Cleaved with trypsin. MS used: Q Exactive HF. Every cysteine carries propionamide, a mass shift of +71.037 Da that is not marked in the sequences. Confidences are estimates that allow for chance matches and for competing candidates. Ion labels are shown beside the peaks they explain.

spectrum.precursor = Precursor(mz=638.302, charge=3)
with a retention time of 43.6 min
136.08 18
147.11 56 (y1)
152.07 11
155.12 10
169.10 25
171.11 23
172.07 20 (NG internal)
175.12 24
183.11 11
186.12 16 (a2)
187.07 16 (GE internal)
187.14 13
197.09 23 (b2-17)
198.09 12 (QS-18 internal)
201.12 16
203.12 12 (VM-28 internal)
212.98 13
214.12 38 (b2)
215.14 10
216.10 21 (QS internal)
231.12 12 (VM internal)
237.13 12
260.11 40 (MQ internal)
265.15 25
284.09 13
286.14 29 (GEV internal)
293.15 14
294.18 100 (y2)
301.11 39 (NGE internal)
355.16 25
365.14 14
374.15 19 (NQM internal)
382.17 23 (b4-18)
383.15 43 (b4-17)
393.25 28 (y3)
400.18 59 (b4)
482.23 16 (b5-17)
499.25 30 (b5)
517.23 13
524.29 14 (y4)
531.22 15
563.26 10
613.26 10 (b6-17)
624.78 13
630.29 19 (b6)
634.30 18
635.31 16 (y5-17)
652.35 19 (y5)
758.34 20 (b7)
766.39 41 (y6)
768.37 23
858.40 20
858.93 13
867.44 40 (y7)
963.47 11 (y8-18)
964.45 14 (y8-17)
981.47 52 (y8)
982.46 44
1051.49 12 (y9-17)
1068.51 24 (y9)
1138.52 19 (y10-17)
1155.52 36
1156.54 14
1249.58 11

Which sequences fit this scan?
VNGEVMQSSNTNQMVFK
Match probability: 0.99

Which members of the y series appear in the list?
y1, y2, y3, y4, y5, y6, y7, y8 and y9.

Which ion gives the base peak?
At m/z 294.18: y2, corresponding to the last 2 residues (FK), charge 1+.

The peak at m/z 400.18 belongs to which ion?
What appears at m/z 400.18 is b4, namely the first 4 residues (VNGE), charge 1+.

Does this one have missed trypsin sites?
None.